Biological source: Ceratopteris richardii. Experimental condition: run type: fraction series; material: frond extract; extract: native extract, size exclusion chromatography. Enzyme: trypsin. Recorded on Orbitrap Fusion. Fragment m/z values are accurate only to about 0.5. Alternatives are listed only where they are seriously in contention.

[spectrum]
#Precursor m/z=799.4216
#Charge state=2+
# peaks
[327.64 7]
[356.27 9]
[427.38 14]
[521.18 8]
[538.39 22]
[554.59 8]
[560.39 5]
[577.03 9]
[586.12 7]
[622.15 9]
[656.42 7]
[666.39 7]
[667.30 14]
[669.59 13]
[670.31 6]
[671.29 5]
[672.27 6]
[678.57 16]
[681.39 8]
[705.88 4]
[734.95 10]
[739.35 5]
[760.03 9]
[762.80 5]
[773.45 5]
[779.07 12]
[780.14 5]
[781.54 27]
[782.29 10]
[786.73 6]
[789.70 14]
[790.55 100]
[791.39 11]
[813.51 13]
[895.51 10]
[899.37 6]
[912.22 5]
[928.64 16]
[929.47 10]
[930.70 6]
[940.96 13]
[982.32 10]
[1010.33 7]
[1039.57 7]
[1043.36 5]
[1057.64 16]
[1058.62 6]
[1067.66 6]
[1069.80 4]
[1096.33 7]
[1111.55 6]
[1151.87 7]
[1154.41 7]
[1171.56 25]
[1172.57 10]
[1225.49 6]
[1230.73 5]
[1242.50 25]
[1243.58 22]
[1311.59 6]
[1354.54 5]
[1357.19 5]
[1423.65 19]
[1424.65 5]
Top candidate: (ac)-SLIANEDFQHILR 99%
Chemical formula: C71H112N20O22; Intensity explained: 56%; Observed mass: 1596.829 Da
Peak labels: precursor-H2O++ (790.55), y10 (1242.50), y9 (1171.56), y10 iso1 (1243.58), y4 (538.39), b12 (1423.65), y8 (1057.64), y11++ (678.57), y7 (928.64), b4 (427.38), y11-H2O++ (669.59), y6 (813.51), y12++ (734.95), y9 iso1 (1172.57), y7 iso1 (929.47), b3 (356.27), y10++ (622.15), y5 (666.39), y8-H2O (1039.57), b6 (670.31), y8 iso1 (1058.62), y10-NH3 (1225.49), b12 iso1 (1424.65), b9-NH3 (1043.36)